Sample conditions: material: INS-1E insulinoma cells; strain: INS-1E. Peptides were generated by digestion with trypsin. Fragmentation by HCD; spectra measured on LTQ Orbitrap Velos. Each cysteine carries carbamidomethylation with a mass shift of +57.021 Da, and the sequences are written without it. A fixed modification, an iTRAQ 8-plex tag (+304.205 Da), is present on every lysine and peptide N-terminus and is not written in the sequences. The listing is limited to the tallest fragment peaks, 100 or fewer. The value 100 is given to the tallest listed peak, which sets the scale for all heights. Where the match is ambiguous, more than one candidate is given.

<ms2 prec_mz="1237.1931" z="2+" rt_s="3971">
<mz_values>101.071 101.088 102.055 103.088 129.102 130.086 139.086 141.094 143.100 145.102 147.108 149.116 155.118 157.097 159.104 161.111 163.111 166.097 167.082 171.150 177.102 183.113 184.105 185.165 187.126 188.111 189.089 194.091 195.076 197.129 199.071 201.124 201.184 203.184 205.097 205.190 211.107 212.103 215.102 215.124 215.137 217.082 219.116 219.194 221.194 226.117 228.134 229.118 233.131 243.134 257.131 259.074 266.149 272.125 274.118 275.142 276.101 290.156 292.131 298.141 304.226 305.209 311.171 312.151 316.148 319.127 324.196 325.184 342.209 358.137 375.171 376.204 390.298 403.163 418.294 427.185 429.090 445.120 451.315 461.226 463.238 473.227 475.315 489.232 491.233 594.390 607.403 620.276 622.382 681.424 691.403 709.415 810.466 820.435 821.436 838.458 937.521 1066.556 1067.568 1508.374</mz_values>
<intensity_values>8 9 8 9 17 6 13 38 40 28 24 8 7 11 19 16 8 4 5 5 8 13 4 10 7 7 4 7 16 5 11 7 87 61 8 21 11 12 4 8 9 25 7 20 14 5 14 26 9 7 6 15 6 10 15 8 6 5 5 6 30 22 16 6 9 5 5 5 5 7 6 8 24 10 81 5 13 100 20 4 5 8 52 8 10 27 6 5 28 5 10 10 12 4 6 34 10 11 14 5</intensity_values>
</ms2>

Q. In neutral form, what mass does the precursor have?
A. Multiplying (m/z − 1.00728) by 2 gives a neutral mass of 2472.372 Da.

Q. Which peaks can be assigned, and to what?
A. 101.071 imm(Q), 102.055 imm(E), 272.125 internal VDG, 274.118 internal GFS-H2O, 292.131 internal GFS, 298.141 internal SEV-H2O, 305.209 intact tag, 316.148 internal SEV, 375.171 internal VQM[Oxidation], 390.298 a1, 418.294 b1, 451.315 y1, 475.315 b2, 594.390 a3, 607.403 y3, 622.382 b3, 681.424 a4, 691.403 b4-H2O, 709.415 b4, 810.466 a5, 838.458 b5, 937.521 b6, 1066.556 b7, 1067.568 b7 isotope

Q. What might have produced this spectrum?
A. LGFSEVELVQM[Oxidation]VVDGVK - almost certain

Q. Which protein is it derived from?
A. Creatine kinase B-type (Ckb, P07335, Rattus norvegicus), residues 342 to 358.

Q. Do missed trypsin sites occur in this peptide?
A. It has none.

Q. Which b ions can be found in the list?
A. b1, b2, b3, b4, b5, b6 and b7.

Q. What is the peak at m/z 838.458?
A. The ion b5 gives the peak at m/z 838.458; it corresponds to the first 5 residues (LGFSE), charge 1+.